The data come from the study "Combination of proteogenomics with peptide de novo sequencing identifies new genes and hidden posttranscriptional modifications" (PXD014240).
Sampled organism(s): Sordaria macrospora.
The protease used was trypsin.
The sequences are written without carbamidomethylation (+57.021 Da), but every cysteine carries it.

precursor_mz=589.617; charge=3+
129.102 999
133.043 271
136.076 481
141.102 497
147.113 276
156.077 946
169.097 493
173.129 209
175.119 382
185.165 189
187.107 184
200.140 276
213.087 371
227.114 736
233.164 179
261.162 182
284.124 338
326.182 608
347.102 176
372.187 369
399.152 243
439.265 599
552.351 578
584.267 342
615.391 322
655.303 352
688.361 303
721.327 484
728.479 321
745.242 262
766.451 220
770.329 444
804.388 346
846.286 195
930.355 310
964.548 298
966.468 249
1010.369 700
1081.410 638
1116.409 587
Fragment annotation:
immonium C(cam)	133.043
y1	156.077
b2	200.140
internal DP	213.087
y2	227.114
b6-NH3++	284.124
y3	326.182
internal ADC	347.102
b4	372.187
internal DPDA	399.152
y4	439.265
y5	552.351
b6	584.267
b7	655.303
b14++	721.327
y7	766.451
b8	770.329
b9	930.355
b11	1116.409
Call: AKGDPDADCADVLIVAH, probability 99%
Mods: only the fixed ones
Explained intensity: 52%
Bond coverage: 13 of 16
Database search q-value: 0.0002
Source protein: Phosphoglycerate mutase family protein (SMACR_06797, A0A8S8ZLH6)
Taxon: Sordaria macrospora
Observed mass: 1765.829 Da
Residues the ladder does not order: A1-K2, G3-D4, P5-D6